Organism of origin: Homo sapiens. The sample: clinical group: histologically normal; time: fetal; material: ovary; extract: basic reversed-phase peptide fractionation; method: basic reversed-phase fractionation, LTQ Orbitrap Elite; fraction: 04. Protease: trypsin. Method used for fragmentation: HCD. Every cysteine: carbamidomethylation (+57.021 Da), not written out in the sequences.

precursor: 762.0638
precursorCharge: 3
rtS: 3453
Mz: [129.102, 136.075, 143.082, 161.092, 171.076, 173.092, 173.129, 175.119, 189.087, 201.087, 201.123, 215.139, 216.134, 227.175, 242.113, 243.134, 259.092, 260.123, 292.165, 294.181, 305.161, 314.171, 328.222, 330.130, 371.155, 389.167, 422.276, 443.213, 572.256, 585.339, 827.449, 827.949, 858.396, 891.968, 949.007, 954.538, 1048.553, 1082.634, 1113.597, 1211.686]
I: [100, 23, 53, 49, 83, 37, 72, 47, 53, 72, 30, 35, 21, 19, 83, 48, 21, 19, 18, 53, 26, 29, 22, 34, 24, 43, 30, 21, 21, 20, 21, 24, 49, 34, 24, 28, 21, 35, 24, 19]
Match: STAELEAEELEKLQQYKFK (prob. 0.99)
Theoretical neutral mass: 2283.1634 Da | Backbone bonds with an ion: 11 of 18 | Species: Homo sapiens | Residues the ladder does not order: S1-T2, A7-L10, L13-Q15, F18-K19
Labelled peaks:
ion	m/z
y1-H2O	129.10
Imm-Y	136.08
a2	161.09
b2-H2O	171.08
internal TA	173.09
b2	189.09
internal AE	201.09
internal EL-CO	215.14
b3-H2O	242.11
internal EL	243.13
internal EE	259.09
b3	260.12
internal YK	292.17
y2	294.18
internal AEL	314.17
internal EAE	330.13
b4-H2O	371.16
b4	389.17
y3	422.28
internal AELE	443.21
y4	585.34
y13²⁺	827.45
y13²⁺ iso1	827.95
y14²⁺	891.97
y7	954.54
y17²⁺	1048.55
y8	1082.63
y9	1211.69